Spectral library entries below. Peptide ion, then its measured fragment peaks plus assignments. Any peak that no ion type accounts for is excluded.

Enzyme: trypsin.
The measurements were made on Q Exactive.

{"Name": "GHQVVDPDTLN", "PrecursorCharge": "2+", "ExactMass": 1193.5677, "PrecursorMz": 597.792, "mz_array": [101.071, 110.072, 116.034, 133.061, 167.094, 195.088, 228.134, 229.118, 246.145, 296.124, 305.136, 314.134, 323.147, 394.220, 422.215, 429.161, 442.230, 521.284, 636.313, 848.392, 932.417], "intensity_array": [0.04, 0.13, 0.04, 0.79, 0.06, 0.77, 0.09, 0.09, 0.08, 0.26, 0.14, 0.19, 1.00, 0.06, 0.65, 0.04, 0.11, 0.38, 0.73, 0.05, 0.14], "ion": ["imm. Q", "imm. H", "y1-NH3", "y1", "a2", "b2", "y2-H2O", "y2-NH3", "y2", "internal-PDT-H2O", "b3-H2O", "internal-PDT", "b3", "a4", "b4", "internal-DPDT", "internal-QVVD", "b5", "b6", "b8", "b9-NH3"]}
Confidence: confident, 99%

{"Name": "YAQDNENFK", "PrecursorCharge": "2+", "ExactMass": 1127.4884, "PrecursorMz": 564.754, "mz_array": [101.071, 102.055, 120.082, 129.103, 130.087, 136.076, 147.113, 200.103, 207.114, 230.077, 235.108, 244.094, 276.171, 294.183, 341.111, 358.134, 359.122, 391.198, 408.224, 438.701, 537.270, 651.318, 766.339, 877.375, 894.403, 965.429], "intensity_array": [0.09, 0.01, 0.16, 0.15, 0.06, 1.00, 0.12, 0.02, 0.32, 0.02, 0.06, 0.05, 0.01, 0.08, 0.05, 0.02, 0.01, 0.02, 0.06, 0.01, 0.02, 0.03, 0.09, 0.03, 0.02, 0.03], "ion": ["imm. Q", "imm. E", "imm. F", "y1-H2O", "y1-NH3", "imm. Y", "y1", "internal-AQ", "a2", "internal-DN", "b2", "internal-QD", "y2-H2O", "y2", "internal-DNE-H2O", "internal-QDN", "internal-DNE", "y3-NH3", "y3", "y7-H2O 2+", "y4", "y5", "y6", "y7-NH3", "y7", "y8"]}
Confidence: confident, 99%

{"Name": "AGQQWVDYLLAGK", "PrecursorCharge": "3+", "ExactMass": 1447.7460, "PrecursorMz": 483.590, "mz_array": [101.070, 129.067, 129.103, 130.086, 136.076, 147.113, 159.092, 204.135, 239.115, 240.098, 257.124, 275.172, 314.146, 385.183, 388.257, 392.182, 501.341, 543.270, 571.268, 664.399, 779.431], "intensity_array": [0.40, 0.33, 0.46, 0.15, 1.00, 0.26, 0.43, 0.74, 0.14, 0.11, 0.35, 0.85, 0.09, 0.18, 0.55, 0.39, 0.26, 0.10, 0.21, 0.11, 0.23], "ion": ["a2", "b2", "y1-H2O", "y1-NH3", "imm. Y", "y1", "imm. W", "y2", "b3-H2O", "b3-NH3", "b3", "y3", "internal-GQQ", "b4", "y4", "internal-DYL", "y5", "a5", "b5", "y6", "y7"]}
Confidence: confident, 99%

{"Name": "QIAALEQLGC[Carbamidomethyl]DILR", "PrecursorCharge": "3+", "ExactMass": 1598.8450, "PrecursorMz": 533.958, "mz_array": [101.071, 102.056, 158.093, 175.120, 214.155, 242.150, 288.205, 296.161, 313.186, 333.087, 366.214, 367.199, 384.223, 401.288, 516.316, 733.367, 846.452], "intensity_array": [0.35, 0.49, 0.08, 0.46, 0.23, 0.10, 0.09, 0.09, 0.08, 0.11, 0.13, 0.09, 0.20, 0.23, 0.23, 1.00, 0.10], "ion": ["a1", "imm. E", "y1-NH3", "y1", "a2", "b2", "y2", "b3-NH3", "b3", "internal-GC[Carbamidomethyl]D", "b4-H2O", "b4-NH3", "b4", "y3", "y4", "y6", "y7"]}
Confidence: confident, 99%